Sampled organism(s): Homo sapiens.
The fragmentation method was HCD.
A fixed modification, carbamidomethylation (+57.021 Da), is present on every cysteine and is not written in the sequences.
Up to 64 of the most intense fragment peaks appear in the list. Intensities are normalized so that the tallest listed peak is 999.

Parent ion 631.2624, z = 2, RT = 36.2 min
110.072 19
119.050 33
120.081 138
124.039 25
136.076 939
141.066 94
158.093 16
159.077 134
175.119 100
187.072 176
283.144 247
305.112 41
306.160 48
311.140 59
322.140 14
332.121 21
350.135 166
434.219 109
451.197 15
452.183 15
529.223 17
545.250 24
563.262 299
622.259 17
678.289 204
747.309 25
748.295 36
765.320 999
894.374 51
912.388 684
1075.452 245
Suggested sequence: GEYFSDEQMR
Estimated confidence: 0.99
Next best: -
Modifications: none; Elemental formula: C53H76N14O20S; Precursor mass error: +1.7 ppm; Explained intensity: 95%; Backbone bonds with an ion: 8 of 9; From protein: Coiled-coil domain-containing protein 97 (CCDC97, Q96F63); Taxon: Homo sapiens; Precursor neutral mass: 1260.510 Da; Order taken from the database: G1-E2
Labelled peaks: 175.119 y1; 306.160 y2; 434.219 y3; 563.262 y4; 678.289 y5; 765.320 y6; 912.388 y7; 1075.452 y8; 187.072 b2; 350.135 b3; 158.093 y1-NH3; 545.250 y4-H2O; 747.309 y6-H2O; 748.295 y6-NH3; 894.374 y7-H2O; 529.223 y8-H2O++; 332.121 b3-H2O; 159.077 a2; 322.140 a3; 622.259 parent-H2O++; 283.144 int. YF-CO; 311.140 int. YF; 120.081 immonium F; 136.076 immonium Y